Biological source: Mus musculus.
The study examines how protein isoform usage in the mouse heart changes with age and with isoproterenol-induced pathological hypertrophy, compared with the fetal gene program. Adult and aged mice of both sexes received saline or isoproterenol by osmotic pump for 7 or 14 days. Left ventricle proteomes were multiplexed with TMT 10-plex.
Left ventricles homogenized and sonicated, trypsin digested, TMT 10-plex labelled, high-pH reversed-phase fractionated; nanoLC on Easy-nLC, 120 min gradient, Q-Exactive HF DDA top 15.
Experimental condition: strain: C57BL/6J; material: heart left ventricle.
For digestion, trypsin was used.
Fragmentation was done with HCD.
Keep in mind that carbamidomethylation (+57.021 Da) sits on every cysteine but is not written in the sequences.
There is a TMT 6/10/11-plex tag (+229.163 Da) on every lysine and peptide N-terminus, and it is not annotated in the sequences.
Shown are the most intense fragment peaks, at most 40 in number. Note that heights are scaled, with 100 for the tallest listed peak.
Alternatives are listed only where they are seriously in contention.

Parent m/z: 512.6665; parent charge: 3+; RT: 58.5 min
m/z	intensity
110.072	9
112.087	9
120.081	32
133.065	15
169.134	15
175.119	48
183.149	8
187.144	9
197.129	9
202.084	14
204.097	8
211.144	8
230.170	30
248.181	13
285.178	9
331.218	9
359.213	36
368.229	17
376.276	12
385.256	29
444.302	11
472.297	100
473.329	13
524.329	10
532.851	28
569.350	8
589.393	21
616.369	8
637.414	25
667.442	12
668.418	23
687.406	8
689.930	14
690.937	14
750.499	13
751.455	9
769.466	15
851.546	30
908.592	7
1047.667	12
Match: ELPVTLLRPLR
Match confidence: secure
Could also be: n/a
Calculated monoisotopic mass: 1534.9762 Da
Mass error: +1.0 ppm
Matched intensity: 73%
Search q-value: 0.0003
Protein: Obscurin (Obscn, A2AAJ9)
Protein's organism: Mus musculus
Stretches of unproven order: L6-R8, P9-L10
Peak annotations:
- 112.087: immonium R-NH3
- 169.134: PV-CO internal
- 175.119: y1+
- 183.149: LP-CO internal
- 197.129: PV internal
- 211.144: LP internal
- 230.170: whole tag
- 331.218: a1+
- 359.213: b1+
- 368.229: y3-NH3+
- 385.256: y3+
- 444.302: a2+
- 472.297: b2+
- 524.329: y4-NH3+
- 532.851: y9++
- 569.350: b3+
- 589.393: y10++
- 637.414: y5-NH3+
- 668.418: b4+
- 750.499: y6-NH3+
- 751.455: b5-H2O+
- 769.466: b5+
- 851.546: y7-NH3+
- 1047.667: y9-NH3+